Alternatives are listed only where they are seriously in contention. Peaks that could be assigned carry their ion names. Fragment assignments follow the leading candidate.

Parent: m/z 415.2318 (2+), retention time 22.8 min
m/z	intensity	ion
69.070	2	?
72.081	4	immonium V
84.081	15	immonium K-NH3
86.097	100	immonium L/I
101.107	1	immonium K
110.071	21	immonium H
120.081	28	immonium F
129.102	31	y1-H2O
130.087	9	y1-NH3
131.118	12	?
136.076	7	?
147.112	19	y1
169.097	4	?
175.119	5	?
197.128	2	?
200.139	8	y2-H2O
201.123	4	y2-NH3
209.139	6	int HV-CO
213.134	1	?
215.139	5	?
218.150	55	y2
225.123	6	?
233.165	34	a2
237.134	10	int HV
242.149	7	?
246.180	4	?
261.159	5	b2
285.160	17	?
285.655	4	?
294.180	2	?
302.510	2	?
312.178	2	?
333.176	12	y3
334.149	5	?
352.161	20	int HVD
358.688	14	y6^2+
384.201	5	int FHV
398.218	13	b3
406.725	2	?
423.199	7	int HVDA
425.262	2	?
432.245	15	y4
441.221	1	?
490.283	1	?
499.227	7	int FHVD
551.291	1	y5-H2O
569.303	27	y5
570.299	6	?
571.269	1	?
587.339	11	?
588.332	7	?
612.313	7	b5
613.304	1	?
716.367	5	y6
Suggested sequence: IFHVDAK
Est. probability: 99%
PTMs: none
Precursor mass error: -0.4 ppm
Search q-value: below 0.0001
Neutral mass: 828.449 Da
Stretches of unproven order: none

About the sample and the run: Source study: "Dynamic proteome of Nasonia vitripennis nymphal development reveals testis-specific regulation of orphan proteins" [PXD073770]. The sample was prepared from Nasonia vitripennis. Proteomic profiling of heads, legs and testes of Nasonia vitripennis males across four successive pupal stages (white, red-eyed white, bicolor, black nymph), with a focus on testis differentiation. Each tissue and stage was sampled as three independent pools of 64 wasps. The proteins underwent trypsin digestion. Tandem mass spectra were obtained on Q Exactive HF.